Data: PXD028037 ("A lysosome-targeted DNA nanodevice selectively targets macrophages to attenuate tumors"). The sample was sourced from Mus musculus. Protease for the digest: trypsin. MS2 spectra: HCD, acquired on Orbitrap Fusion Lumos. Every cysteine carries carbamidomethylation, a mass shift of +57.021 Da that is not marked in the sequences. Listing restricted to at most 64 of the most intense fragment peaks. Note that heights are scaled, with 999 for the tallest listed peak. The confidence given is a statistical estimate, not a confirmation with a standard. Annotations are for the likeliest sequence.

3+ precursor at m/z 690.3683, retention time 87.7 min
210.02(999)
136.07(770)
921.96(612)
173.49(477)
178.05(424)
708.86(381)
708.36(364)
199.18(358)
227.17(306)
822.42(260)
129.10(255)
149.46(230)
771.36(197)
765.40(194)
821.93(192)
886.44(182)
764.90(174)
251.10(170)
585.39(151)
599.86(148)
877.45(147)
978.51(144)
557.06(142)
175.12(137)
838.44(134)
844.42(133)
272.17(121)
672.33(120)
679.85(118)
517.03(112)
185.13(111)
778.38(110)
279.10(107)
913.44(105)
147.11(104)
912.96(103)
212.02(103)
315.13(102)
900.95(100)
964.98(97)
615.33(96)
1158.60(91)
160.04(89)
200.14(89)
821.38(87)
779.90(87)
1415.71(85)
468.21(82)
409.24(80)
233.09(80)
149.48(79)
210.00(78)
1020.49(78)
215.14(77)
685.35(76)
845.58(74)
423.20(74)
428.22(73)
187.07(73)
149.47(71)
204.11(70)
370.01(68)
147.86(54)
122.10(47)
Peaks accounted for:
m/z 175.12: y1 +R
m/z 272.17: y2 +P
m/z 585.39: y5 +KGK
m/z 1158.60: y10
m/z 615.33: y11++ +A
m/z 679.85: y12++ +E
m/z 1415.71: y13 +G
m/z 708.36: y13++
m/z 764.90: y14++ +L
m/z 821.93: y15++ +N
m/z 886.44: y16++ +E
m/z 921.96: y17++ +A
m/z 978.51: y18++ +L
m/z 227.17: b2 +IL
m/z 877.45: y16-H2O++
m/z 912.96: y17-H2O++
m/z 913.44: y17-NH3++
m/z 409.24: b4-H2O
m/z 199.18: a2
m/z 708.86: y13++ iso1
m/z 765.40: y14++ iso1
m/z 822.42: y15++ iso1
Putative IDs: {"ILAENLGEATEDLDKGKPR": "99%"}
Monoisotopic mass: 2068.0800 Da
Mass error: +1.5 ppm
Explained intensity: 40%
Measured neutral mass: 2068.083 Da
Order not fixed by the main ion series: T10-D14, K15-K17